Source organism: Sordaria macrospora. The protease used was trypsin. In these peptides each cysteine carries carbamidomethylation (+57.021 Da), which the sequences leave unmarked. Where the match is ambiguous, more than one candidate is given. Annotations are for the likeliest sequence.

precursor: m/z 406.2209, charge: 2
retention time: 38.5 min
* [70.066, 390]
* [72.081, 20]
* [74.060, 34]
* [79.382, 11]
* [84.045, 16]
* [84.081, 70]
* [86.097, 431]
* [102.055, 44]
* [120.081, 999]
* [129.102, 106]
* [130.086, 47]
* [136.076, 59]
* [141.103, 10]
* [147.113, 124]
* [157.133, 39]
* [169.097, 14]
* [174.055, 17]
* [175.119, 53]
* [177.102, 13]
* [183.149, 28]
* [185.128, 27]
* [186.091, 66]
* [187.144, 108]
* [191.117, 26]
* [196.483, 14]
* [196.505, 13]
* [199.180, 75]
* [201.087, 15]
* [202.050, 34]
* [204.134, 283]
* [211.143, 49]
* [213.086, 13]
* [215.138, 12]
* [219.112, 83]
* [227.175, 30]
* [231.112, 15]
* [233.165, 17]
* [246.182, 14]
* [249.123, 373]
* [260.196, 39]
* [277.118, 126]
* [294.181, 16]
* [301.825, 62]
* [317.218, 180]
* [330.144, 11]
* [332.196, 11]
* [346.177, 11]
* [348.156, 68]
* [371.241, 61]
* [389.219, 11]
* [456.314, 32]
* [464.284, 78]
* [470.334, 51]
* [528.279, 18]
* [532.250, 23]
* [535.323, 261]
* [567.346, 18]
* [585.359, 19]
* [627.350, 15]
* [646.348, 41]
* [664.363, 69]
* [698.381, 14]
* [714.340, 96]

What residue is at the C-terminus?
It is lysine (K).

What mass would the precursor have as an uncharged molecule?
The m/z less the proton mass (1.00728), all multiplied by 2, is 810.427 Da.

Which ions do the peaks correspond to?
immonium E-H2O (84.045), immonium K-NH3 (84.081), immonium L/I (86.097), immonium E (102.055), immonium F (120.081), y1-H2O (129.102), y1-NH3 (130.086), y1 (147.113), int(AF-CO) (191.117), int(EA) (201.087), y2 (204.134), int(AF) (219.112), a2 (249.123), b2 (277.118), y3 (317.218), b3-H2O (330.144), int(AFL) (332.196), b3 (348.156), int(AFLG) (389.219), y4 (464.284), y5 (535.323), y6-H2O (646.348), y6 (664.363)

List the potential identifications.
#1 FEAFLGK - 0.99

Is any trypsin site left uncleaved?
None were missed.

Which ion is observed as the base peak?
You are looking at immonium F at m/z 120.081, which corresponds to the immonium ion of phenylalanine.

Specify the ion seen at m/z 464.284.
It is y4 at m/z 464.284: the last 4 residues (FLGK), charge 1+.